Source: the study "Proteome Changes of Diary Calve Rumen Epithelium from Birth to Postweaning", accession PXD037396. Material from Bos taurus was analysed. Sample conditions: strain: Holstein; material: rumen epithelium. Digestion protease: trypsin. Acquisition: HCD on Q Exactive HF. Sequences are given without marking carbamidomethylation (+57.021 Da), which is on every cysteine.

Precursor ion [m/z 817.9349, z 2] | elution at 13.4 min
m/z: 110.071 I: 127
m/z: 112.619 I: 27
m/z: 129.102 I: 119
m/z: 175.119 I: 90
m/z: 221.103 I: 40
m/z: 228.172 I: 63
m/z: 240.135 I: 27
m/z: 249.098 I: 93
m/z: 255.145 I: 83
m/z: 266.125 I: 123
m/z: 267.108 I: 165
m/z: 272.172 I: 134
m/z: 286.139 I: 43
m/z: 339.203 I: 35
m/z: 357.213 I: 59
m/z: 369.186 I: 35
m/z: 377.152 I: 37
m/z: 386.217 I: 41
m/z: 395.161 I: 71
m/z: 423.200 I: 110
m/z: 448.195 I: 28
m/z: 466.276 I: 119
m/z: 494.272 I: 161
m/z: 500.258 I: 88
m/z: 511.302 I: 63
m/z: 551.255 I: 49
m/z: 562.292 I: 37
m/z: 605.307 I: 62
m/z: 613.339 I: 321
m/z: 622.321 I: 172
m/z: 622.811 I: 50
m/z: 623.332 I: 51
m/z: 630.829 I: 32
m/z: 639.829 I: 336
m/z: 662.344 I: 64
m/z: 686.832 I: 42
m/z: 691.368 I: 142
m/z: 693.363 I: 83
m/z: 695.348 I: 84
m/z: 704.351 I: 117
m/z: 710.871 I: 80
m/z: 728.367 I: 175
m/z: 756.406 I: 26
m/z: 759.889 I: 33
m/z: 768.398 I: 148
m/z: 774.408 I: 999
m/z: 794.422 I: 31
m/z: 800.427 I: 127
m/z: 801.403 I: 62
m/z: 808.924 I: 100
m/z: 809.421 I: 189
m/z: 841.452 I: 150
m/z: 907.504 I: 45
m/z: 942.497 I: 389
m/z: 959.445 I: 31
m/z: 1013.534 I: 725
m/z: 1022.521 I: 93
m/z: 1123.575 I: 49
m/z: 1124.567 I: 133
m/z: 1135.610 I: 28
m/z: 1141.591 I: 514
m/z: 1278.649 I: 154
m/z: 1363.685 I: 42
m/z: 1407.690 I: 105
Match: VKEHQATLDINNPR
Posterior probability: 0.99
Intensity explained: 72%
Cleavages seen: 13 of 13
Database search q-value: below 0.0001
Observed mass: 1633.855 Da
Order not fixed by the main ion series: none
Ions assigned: {"110.07": "imm. H", "175.12": "y1+", "228.17": "b2+", "249.10": "internal-EH-H2O", "255.15": "y2-NH3+", "266.13": "internal-HQ", "267.11": "internal-EH", "272.17": "y2+", "339.20": "b3-H2O+", "357.21": "b3+", "369.19": "y3-NH3+", "386.22": "y3+", "466.28": "a4+", "494.27": "b4+", "500.26": "y4+", "562.29": "y10-H2O++", "605.31": "b5-NH3+", "613.34": "y5+", "622.32": "b5+", "630.83": "y11-H2O++", "639.83": "y11++", "693.36": "b6+", "695.35": "y12-H2O++", "704.35": "y12++", "728.37": "y6+", "759.89": "y13-NH3++", "768.40": "y13++", "794.42": "b7+", "808.92": "parent-H2O++", "809.42": "parent-NH3++", "841.45": "y7+", "907.50": "b8+", "942.50": "y8+", "1013.53": "y9+", "1022.52": "b9+", "1123.58": "y10-H2O+", "1124.57": "y10-NH3+", "1135.61": "b10+", "1141.59": "y10+", "1278.65": "y11+", "1363.69": "b12+", "1407.69": "y12+"}